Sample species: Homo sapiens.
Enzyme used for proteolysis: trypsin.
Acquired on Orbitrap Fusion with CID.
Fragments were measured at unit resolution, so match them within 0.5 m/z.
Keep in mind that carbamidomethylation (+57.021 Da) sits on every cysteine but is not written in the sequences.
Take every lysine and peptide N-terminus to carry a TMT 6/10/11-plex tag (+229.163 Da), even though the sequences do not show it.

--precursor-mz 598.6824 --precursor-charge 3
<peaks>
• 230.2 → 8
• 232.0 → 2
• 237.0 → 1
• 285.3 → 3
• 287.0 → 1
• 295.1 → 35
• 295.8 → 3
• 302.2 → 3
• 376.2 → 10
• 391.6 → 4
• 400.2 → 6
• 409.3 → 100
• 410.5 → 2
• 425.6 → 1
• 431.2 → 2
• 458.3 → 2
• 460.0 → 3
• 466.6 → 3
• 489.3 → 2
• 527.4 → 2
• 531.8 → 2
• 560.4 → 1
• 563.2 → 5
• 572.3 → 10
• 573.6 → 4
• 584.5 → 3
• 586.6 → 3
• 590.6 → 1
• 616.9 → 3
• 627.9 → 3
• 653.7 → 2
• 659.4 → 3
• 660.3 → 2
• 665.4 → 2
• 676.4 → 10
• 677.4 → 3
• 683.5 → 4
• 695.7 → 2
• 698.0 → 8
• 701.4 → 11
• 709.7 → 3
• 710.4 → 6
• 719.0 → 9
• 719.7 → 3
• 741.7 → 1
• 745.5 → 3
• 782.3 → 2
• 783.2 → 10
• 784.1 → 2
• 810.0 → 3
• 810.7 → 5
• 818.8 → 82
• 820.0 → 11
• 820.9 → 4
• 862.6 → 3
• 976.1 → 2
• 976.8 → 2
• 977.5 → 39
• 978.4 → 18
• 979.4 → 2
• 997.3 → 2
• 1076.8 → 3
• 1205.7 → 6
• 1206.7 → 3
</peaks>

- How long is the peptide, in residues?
  11 residues.

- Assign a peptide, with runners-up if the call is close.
    GIYLWDVEGRK [0.99]

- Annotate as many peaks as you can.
  409.3 [y5^2], 977.5 [b6], 295.1 [y3^2], 978.4 [b6+i], 701.4 [y4-NH3 or b10-NH3^2], 376.2 [y1], 676.4 [b4], 572.3 [y3-NH3], 698.0 [y9^2], 400.2 [b2], 1205.7 [b8], 563.2 [b3], 1206.7 [b8+i], 862.6 [b5], 745.5 [y10-H2O^2], 677.4 [b4+i], 489.3 [b6^2]

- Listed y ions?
  y1, y3, y5 and y9.

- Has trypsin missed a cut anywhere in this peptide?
  1 in total, after R10.

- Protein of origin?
  Ornithine aminotransferase, mitochondrial (OAT, P04181), residues 67 to 77.